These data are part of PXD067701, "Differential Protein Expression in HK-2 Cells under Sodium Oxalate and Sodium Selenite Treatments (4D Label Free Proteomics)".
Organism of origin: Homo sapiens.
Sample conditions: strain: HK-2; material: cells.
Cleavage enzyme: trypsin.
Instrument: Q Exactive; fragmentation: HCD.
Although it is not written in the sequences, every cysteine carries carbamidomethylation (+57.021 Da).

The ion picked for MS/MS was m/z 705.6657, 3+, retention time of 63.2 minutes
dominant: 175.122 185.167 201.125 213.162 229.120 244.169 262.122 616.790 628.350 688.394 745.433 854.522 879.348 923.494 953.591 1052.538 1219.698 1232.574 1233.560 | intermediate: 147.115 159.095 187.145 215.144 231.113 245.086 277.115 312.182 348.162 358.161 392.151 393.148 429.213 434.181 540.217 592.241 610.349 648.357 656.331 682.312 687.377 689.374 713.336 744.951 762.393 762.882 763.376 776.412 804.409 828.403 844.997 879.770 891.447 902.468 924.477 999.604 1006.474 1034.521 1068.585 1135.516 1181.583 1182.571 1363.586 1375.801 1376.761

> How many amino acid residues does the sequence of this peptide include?
The peptide has 17 residues.

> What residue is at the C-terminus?
R (arginine).

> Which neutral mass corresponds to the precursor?
Using (m/z − 1.00728) × 3, the mass is 2113.975 Da.

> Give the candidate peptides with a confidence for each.
IVFNYDMPEDSDTYLHR, probability 99%

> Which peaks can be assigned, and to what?
175.12 -> y1 | 185.17 -> a2 | 213.16 -> b2 | 312.18 -> y2 | 393.15 -> internal-NYD | 540.22 -> internal-FNYD | 616.79 -> y10²⁺ | 682.31 -> y11²⁺ | 689.37 -> y5 | 804.41 -> y6 | 891.45 -> y7 | 1006.47 -> y8 | 1135.52 -> y9 | 1232.57 -> y10

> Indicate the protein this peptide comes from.
ATP-dependent RNA helicase DDX39A (DDX39A, O00148), residues 357 to 373.

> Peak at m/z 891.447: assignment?
The signal at m/z 891.447 corresponds to y7, namely the last 7 residues (SDTYLHR), charge 1+.

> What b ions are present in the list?
b2.

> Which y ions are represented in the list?
y1, y2, y5, y6, y7, y8, y9, y10 and y11.